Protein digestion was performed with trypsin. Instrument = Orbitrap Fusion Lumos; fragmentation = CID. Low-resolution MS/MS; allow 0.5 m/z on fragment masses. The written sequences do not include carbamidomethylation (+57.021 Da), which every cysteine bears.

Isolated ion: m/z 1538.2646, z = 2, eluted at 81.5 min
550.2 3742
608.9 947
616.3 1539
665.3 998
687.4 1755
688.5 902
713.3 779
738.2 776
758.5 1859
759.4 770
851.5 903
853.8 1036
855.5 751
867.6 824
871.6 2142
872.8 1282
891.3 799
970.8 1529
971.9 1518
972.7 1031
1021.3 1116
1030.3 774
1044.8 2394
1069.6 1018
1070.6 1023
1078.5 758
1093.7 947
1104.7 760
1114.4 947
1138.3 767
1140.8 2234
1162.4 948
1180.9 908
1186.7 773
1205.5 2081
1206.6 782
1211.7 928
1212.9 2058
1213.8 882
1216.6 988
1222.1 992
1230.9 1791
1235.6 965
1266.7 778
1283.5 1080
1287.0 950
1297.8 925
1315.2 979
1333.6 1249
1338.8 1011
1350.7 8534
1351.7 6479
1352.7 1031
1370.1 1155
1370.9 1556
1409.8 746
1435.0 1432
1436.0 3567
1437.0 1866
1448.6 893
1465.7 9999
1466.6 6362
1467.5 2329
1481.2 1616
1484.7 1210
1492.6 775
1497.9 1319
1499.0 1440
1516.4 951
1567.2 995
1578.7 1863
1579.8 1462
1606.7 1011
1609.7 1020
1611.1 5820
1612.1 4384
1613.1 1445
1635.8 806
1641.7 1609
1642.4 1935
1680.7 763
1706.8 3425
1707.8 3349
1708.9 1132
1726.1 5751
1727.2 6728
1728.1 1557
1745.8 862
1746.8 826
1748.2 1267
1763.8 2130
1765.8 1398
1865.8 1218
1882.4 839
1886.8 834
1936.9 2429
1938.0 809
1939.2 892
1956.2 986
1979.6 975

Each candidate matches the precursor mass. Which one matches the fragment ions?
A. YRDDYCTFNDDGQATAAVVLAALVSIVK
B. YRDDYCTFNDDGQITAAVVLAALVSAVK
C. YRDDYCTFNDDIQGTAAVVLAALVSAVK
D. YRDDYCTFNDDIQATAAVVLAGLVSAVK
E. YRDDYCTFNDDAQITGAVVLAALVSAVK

C (YRDDYCTFNDDIQGTAAVVLAALVSAVK).

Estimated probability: 99%
Ions assigned: y7 (687.4), y8 (758.5), y9 (871.6), y10 (970.8), y12 (1140.8), y13 (1211.7), y16 (1497.9), y17 (1611.1), y18 (1726.1), b4 (550.2), b5 (713.3), b9 (1235.6), b10 (1350.7), b11 (1465.7), b12 (1578.7), b13 (1706.8), b14 (1763.8), b6-H2O (855.5), b8-NH3 (1104.7), b10-NH3 (1333.6), b11-NH3 (1448.6), b14-H2O (1745.8), y7 13C (688.5), y8 13C (759.4), y9 13C (872.8), b10 13C (1351.7), b11 13C (1466.6), y16 13C (1499.0), b12 13C (1579.8), y17 13C (1612.1), b13 13C (1707.8), y18 13C (1727.2)